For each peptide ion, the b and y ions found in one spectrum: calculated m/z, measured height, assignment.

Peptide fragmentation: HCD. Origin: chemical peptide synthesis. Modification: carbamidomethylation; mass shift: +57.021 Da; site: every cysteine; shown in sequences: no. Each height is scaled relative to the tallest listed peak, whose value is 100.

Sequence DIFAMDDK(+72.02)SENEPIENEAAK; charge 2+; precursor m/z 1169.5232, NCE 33
BEGIN PEAKS
147.11|11.18 (y1)
218.15|19.73 (y2)
229.12|58.45 (b2)
289.19|25.15 (y3)
376.19|76.90 (b3)
418.23|16.32 (y4)
447.22|54.20 (b4)
532.27|40.33 (y5)
578.26|8.29 (b5)
661.32|36.89 (y6)
871.45|100.00 (y8)
1114.54|23.83 (y10)
1330.61|30.20 (y12)
END PEAKS

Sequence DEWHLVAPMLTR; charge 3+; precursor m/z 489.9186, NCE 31
BEGIN PEAKS
175.12|40.97 (y1)
245.08|2.93 (b2)
276.17|12.35 (y2)
309.18|100.00 (y5^2)
389.25|62.84 (y3)
426.21|3.34 (b7^2)
474.73|2.34 (b8^2)
519.30|12.11 (y9^2)
520.29|76.22 (y4)
568.22|28.93 (b4)
612.34|2.73 (y10^2)
617.34|76.46 (y5)
681.30|32.62 (b5)
688.38|18.26 (y6)
780.37|48.22 (b6)
787.45|3.81 (y7)
851.40|43.33 (b7)
900.53|12.34 (y8)
948.46|0.41 (b8)
END PEAKS

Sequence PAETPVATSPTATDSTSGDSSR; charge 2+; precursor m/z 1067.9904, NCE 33
BEGIN PEAKS
169.10|33.18 (b2)
175.12|43.51 (y1)
298.14|47.61 (b3)
349.18|35.99 (y3)
399.19|37.28 (b4)
496.24|8.65 (b5)
595.31|7.08 (b6)
641.28|4.90 (y13^2)
666.35|9.45 (b7)
796.34|47.09 (y8)
868.90|13.70 (y18^2)
1012.42|10.61 (y10)
1083.45|9.94 (y11)
1184.50|6.48 (y12)
1281.56|100.00 (y13)
1368.59|54.83 (y14)
1469.64|60.79 (y15)
1540.67|50.88 (y16)
1639.74|8.69 (y17)
1736.79|73.68 (y18)
END PEAKS

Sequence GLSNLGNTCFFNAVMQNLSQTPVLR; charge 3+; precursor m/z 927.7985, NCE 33
BEGIN PEAKS
171.11|11.38 (b2)
175.12|54.44 (y1)
288.20|21.47 (y2)
484.32|58.01 (y4)
585.37|36.25 (y5)
693.38|16.60 (y12^2)
713.43|17.19 (y6)
800.46|100.00 (y7)
913.55|26.22 (y8)
1027.59|44.87 (y9)
1155.65|51.61 (y10)
1286.69|65.09 (y11)
END PEAKS

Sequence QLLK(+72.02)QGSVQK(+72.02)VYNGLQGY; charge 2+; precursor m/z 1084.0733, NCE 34
BEGIN PEAKS
182.08|100.00 (y1)
239.10|18.54 (y2)
242.15|98.39 (b2)
355.23|96.34 (b3)
367.16|92.63 (y3)
537.27|25.59 (y5)
555.35|52.69 (b4)
627.86|34.01 (b10^2)
651.31|24.22 (y6)
683.41|16.69 (b5)
827.46|21.58 (b7)
926.53|27.00 (b8)
1054.59|42.19 (b9)
END PEAKS

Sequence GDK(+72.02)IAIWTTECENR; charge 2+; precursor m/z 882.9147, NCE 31
BEGIN PEAKS
173.06|2.07 (b2)
175.12|33.52 (y1)
289.16|5.84 (y2)
373.17|100.00 (b3)
418.20|2.51 (y3)
486.26|9.33 (b4)
557.29|13.83 (b5)
578.24|1.76 (y4)
594.30|2.98 (b10^2)
670.38|9.11 (b6)
738.84|3.38 (b12^2)
796.89|1.58 (y12^2)
856.46|4.19 (b7)
957.50|1.95 (b8)
1187.59|0.31 (b10)
1347.62|2.30 (b11)
1392.66|2.33 (y11)
END PEAKS

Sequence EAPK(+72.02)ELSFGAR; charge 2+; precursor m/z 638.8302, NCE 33
BEGIN PEAKS
175.12|11.91 (y1)
201.09|3.64 (b2)
246.16|2.89 (y2)
303.18|5.85 (y3)
450.25|5.31 (y4)
490.26|4.21 (y8^2)
498.26|0.63 (b4)
537.28|17.69 (y5)
538.79|100.00 (y9^2)
574.31|1.60 (y10^2)
650.36|20.91 (y6)
779.40|44.36 (y7)
827.41|0.59 (b7)
979.52|22.83 (y8)
1076.57|30.37 (y9)
END PEAKS

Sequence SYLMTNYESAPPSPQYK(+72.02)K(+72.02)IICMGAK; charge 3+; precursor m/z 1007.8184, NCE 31
BEGIN PEAKS
136.08|32.71 (Y immonium)
147.11|68.51 (y1)
218.15|28.22 (y2)
251.10|51.07 (b2)
275.17|63.92 (y3)
364.19|67.68 (b3)
396.71|17.59 (y7^2)
406.21|100.00 (y4)
495.23|16.69 (b4)
596.27|10.93 (b5)
834.43|26.22 (y13^2)
873.38|28.64 (b7)
882.95|2.81 (y14^2)
967.00|2.56 (y16^2)
1002.42|2.65 (b8)
1257.55|7.35 (b11)
1264.11|12.14 (y21^2)
1329.63|8.45 (y22^2)
1861.96|2.97 (y15)
END PEAKS

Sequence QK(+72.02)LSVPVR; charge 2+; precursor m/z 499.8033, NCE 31
BEGIN PEAKS
175.12|62.99 (y1)
274.19|1.86 (y2)
279.17|0.32 (y5^2)
329.18|26.98 (b2)
335.72|0.76 (y6^2)
371.24|84.33 (y3)
435.77|1.21 (y7^2)
442.27|8.09 (b3)
470.31|17.11 (y4)
557.34|83.84 (y5)
628.37|2.34 (b5)
670.42|100.00 (y6)
870.54|6.48 (y7)
END PEAKS

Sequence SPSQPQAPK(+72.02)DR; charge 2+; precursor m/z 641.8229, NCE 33
BEGIN PEAKS
175.12|7.82 (y1)
185.09|15.26 (b2)
272.12|4.52 (b3)
290.15|0.98 (y2)
400.18|11.34 (b4)
442.24|10.99 (y7^2)
497.25|4.48 (b9^2)
587.31|19.58 (y4)
598.31|2.20 (y10^2)
658.35|11.75 (y5)
696.33|1.11 (b7)
786.41|5.39 (y6)
883.46|100.00 (y7)
1011.52|3.39 (y8)
1098.55|11.97 (y9)
1108.53|0.71 (b10)
END PEAKS

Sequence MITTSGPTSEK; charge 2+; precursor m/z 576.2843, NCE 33
BEGIN PEAKS
147.11|10.74 (y1)
245.13|21.17 (b2)
346.18|6.85 (b3)
363.19|3.21 (y3)
561.29|7.55 (y5)
618.31|21.24 (y6)
705.34|28.39 (y7)
806.39|24.99 (y8)
907.44|100.00 (y9)
1020.52|9.97 (y10)
END PEAKS